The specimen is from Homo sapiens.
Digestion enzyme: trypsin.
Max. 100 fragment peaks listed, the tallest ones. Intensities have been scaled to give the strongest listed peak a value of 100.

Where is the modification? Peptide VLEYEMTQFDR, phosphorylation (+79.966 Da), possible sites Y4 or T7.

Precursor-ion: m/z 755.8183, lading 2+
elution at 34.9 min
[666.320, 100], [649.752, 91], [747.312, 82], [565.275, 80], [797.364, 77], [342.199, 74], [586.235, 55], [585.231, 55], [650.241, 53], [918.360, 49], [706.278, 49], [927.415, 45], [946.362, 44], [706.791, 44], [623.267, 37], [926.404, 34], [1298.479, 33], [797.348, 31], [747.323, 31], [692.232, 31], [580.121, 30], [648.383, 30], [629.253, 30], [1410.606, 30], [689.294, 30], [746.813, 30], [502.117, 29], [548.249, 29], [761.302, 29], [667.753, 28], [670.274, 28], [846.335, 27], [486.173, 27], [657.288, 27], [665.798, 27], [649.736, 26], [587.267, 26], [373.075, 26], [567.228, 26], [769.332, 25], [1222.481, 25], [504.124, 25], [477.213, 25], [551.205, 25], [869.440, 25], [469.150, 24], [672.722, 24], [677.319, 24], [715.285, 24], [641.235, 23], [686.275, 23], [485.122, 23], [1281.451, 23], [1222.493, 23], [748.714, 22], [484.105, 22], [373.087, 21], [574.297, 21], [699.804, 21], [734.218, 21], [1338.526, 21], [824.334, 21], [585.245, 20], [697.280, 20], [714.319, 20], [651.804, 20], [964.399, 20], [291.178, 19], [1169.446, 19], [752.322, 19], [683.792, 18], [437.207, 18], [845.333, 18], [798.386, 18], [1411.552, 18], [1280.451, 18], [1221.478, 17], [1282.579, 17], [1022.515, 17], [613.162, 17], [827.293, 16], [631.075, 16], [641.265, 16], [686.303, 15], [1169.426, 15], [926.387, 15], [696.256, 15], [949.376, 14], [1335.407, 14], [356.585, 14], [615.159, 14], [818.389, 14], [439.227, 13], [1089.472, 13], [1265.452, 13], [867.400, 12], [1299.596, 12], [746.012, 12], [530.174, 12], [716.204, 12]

The site turns out to be Y4: VLEY(ph)EMTQFDR. y5 at 666.320, y6 at 797.364 and y7 at 926.404 can be explained by Y4 but not by T7.

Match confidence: 0.99
Fragment annotation: 342.199: b3; 437.207: y3; 502.117: internal EY(ph)E; 548.249: y4-NH3; 565.275: y4; 567.228: b4-H2O; 585.231: b4; 641.235: y9-NH3^2; 649.736: y9^2; 666.320: y5; 696.256: b5-H2O; 697.280: y10-H2O^2; 706.278: y10^2; 746.813: precursor-H2O^2; 747.312: precursor-NH3^2; 797.364: y6; 827.293: b6-H2O; 918.360: a7; 926.404: y7; 946.362: b7; 1169.426: y8; 1221.478: b9; 1222.481: b9 M+1; 1280.451: y9-H2O; 1281.451: y9-NH3; 1298.479: y9; 1411.552: y10